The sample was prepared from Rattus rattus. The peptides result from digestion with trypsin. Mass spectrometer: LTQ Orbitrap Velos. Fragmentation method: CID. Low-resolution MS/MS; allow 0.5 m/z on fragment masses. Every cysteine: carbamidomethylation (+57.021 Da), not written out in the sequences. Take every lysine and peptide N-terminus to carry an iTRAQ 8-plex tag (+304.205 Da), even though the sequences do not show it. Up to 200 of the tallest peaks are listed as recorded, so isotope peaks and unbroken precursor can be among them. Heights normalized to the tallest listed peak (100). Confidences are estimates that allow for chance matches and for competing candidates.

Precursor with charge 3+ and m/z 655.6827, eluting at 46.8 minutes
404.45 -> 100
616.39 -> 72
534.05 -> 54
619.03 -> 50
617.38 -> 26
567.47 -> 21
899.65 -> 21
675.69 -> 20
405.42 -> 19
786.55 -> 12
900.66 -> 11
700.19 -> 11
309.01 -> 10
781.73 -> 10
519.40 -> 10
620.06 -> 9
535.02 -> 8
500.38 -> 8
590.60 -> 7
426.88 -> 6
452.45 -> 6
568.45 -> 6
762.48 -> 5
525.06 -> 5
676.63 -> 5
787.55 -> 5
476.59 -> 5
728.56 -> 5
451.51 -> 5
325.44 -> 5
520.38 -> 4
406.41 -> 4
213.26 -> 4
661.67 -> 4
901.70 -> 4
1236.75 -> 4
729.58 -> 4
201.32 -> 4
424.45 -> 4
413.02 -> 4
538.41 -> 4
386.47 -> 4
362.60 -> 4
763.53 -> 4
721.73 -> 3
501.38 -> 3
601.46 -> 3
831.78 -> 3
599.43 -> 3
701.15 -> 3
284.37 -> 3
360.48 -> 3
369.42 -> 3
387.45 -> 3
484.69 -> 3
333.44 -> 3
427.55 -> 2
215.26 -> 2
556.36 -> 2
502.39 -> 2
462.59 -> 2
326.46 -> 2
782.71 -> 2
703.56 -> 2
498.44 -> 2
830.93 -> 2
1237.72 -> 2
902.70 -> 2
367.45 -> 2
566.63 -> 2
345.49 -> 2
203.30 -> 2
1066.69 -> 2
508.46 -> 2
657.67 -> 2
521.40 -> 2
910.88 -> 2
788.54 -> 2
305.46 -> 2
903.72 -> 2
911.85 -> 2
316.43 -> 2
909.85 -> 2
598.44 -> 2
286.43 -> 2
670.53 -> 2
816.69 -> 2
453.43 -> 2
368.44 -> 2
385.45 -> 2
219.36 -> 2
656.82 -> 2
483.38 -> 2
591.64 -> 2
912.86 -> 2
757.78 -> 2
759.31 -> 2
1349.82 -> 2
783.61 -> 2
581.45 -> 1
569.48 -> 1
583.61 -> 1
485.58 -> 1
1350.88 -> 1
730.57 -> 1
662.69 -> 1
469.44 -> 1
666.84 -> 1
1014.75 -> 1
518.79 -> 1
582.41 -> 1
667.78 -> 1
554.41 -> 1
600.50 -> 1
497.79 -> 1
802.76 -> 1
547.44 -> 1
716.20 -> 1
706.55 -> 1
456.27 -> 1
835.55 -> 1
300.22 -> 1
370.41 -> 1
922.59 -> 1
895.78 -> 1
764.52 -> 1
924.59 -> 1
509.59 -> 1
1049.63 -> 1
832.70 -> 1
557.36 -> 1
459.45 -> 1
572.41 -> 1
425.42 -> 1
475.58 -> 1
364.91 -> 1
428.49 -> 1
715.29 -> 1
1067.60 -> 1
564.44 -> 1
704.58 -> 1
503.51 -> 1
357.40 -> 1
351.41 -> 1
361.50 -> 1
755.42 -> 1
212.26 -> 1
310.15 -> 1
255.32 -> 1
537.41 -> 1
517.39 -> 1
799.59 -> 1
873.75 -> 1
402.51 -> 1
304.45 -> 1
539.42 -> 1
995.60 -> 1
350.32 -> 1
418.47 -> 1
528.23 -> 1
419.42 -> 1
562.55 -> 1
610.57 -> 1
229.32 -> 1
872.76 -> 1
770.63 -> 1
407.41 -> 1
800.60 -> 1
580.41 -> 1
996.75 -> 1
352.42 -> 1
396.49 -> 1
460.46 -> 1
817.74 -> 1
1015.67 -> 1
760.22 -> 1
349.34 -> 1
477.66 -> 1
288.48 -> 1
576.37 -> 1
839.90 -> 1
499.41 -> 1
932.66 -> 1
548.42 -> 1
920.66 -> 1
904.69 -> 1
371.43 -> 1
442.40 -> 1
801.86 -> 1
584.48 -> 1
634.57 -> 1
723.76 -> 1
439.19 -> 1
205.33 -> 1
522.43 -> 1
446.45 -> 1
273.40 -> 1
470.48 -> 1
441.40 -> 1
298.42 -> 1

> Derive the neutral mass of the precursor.
1964.026 Da; that is (m/z − 1.00728) times 3.

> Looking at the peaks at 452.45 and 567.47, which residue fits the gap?
Measured gap 115.02 versus residue mass 115.03: a match to aspartate (D).

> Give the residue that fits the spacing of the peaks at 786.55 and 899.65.
gap=113.10; residue=leucine or isoleucine (L/I); residue mass=113.08

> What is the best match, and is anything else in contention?
FDREVDIGIPDATGR
Confidence: 0.99

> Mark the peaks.
- 333.44: y3+
- 404.45: y4+
- 519.40: y5+
- 616.39: y6+
- 309.01: y6++
- 786.55: y8+
- 899.65: y9+
- 700.19: y13++
- 452.45: b1+
- 567.47: b2+
- 426.88: b4++
- 534.05: b6++
- 590.60: b7++
- 1236.75: b8+
- 619.03: b8++
- 675.69: b9++
- 781.73: b11++
- 215.26: y2-NH3+
- 599.43: y6-NH3+
- 424.45: a1+
- 405.42: y4+ 13C
- 453.43: b1+ 13C
- 520.38: y5+ 13C
- 568.45: b2+ 13C
- 600.50: y6-NH3+ 13C
- 617.38: y6+ 13C
- 787.55: y8+ 13C
- 900.66: y9+ 13C
- 1237.72: b8+ 13C

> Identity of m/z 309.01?
The signal at m/z 309.01 is annotated y6++: the last 6 residues (PDATGR), charge 2+.

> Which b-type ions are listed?
b1, b2, b4, b6, b7, b8, b9 and b11.

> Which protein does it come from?
Transitional endoplasmic reticulum ATPase (Vcp, P46462, Rattus norvegicus), residues 363 to 377.

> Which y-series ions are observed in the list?
y3, y4, y5, y6, y8, y9 and y13.